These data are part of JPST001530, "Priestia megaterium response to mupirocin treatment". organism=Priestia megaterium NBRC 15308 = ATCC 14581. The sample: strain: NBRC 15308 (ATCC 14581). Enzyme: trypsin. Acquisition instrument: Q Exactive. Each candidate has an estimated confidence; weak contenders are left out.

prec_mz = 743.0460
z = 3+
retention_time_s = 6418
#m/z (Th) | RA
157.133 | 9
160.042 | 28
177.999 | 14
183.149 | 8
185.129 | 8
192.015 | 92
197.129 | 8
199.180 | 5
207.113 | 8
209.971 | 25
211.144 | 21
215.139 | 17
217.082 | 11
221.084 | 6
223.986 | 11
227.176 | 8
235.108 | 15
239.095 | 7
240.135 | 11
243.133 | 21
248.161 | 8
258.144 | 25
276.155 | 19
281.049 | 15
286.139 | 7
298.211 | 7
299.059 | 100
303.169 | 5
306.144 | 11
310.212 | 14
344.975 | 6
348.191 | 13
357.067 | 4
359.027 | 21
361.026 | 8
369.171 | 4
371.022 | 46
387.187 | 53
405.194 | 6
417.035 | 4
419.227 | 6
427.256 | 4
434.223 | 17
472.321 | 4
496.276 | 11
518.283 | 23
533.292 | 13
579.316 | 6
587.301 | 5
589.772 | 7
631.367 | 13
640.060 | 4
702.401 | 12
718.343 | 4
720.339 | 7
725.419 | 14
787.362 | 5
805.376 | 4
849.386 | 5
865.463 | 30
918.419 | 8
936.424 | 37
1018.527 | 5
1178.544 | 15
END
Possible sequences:
  TDLKEMSMIEIAYALLEEK (99%)
Molecular formula: C98H163N21O33S2; Monoisotopic mass: 2226.1164 Da; Precursor mass error: -0.1 ppm; Intensity explained: 33%; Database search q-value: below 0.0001; Protein: Probable DNA-directed RNA polymerase subunit delta (rpoE, A0A0B6AMA4); Protein positions: 9-27; Species: Priestia megaterium; Order not shown by the fragments: T1-D2, L3-E5, I9-E10, I11-A12, E18-K19
Assignments: 217.082 is b2, 258.144 is y2-H2O, 276.155 is y2, 298.211 is int. ALL, 306.144 is int. AYA, 348.191 is int. IAY, 387.187 is y3-H2O, 405.194 is y3, 419.227 is int. IAYA, 427.256 is int. IEIA, 518.283 is y4, 587.301 is b5, 589.772 is b10++, 631.367 is y5, 702.401 is y6, 718.343 is b6, 787.362 is b7-H2O, 805.376 is b7, 865.463 is y7, 918.419 is b8-H2O, 936.424 is b8, 1178.544 is b10